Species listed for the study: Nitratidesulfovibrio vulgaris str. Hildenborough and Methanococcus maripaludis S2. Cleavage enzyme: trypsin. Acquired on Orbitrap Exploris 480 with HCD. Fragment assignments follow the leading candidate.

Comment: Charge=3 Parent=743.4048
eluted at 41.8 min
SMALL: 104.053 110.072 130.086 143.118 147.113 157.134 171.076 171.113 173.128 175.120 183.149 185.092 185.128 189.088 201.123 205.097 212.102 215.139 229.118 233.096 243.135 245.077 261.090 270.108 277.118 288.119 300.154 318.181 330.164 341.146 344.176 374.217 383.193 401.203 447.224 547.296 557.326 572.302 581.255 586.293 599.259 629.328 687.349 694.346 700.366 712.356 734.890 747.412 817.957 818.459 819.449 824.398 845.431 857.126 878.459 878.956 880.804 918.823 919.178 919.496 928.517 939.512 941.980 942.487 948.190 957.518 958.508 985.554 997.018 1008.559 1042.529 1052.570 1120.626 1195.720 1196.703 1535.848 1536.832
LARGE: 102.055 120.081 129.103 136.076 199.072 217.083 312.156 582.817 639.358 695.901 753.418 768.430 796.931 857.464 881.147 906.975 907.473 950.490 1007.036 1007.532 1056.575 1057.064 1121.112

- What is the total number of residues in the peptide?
  19 residues long.

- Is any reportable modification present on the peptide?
  None.

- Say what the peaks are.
  147.113: y1+
572.302: y4+
985.554: y8+
1195.720: y10+
1535.848: y13+
768.430: y13++
817.957: y14++
205.097: b2+
318.181: b3+
447.224: b4+
129.103: y1-H2O+
130.086: y1-NH3+
102.055: imm E
120.081: imm F
136.076: imm Y
818.459: y14++ M+1

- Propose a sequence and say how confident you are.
    FGIEFVPNEPITKLAYYVK | 99%